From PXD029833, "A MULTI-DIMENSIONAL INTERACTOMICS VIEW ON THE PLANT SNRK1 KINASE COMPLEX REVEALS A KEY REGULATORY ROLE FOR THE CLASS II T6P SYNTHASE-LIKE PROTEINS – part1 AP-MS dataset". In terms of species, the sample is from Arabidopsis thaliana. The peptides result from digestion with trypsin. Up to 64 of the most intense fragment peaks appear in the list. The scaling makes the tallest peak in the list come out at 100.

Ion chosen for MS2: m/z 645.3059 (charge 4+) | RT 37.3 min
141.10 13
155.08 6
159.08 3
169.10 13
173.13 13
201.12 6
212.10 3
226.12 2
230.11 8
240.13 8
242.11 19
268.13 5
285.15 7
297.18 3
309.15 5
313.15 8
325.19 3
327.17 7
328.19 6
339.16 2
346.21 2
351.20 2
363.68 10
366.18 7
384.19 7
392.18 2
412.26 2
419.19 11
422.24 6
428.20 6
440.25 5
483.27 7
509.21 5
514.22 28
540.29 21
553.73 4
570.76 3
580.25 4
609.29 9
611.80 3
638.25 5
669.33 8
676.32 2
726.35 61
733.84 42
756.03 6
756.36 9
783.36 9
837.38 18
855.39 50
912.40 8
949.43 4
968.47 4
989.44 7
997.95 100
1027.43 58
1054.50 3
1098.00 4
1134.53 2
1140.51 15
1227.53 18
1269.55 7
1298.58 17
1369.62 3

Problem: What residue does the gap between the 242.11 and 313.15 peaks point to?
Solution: The spacing comes out at 71.04. That corresponds to alanine (A), residue mass 71.04.

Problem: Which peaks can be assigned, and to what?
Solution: 346.21 (y3 +QAK); 483.27 (y4 +H); 540.29 (y5 +G); 669.33 (y6 +E); 726.35 (y7 +G); 363.68 (y7^2); 855.39 (y8 +E); 428.20 (y8^2); 968.47 (y9 +I); 949.43 (y17^2); 997.95 (y18^2 +P); 1054.50 (y19^2 +L); 1098.00 (y20^2 +S); 756.03 (y21^3 +A); 609.29 (y23^4 +PA); 242.11 (b3 +SGP); 313.15 (b4 +A); 384.19 (b5 +A); 201.12 (y2-NH3); 328.19 (y3-H2O); 837.38 (y8-H2O); 419.19 (y8-H2O^2); 912.40 (y16-NH3^2); 989.44 (y18-NH3^2); 366.18 (b5-H2O); 285.15 (a4); 141.10 (internal PA-CO); 155.08 (internal GP); 169.10 (internal PA); 212.10 (internal AAS-H2O); 226.12 (internal GPA); 230.11 (internal AAS); 240.13 (internal PAA); 327.17 (internal PAAS); 440.25 (internal PAASL); 756.36 (y21^3 iso1)

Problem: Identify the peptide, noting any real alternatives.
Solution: SGPAASLPGLRDEDEDIEGEGHQAK
Probability: 0.99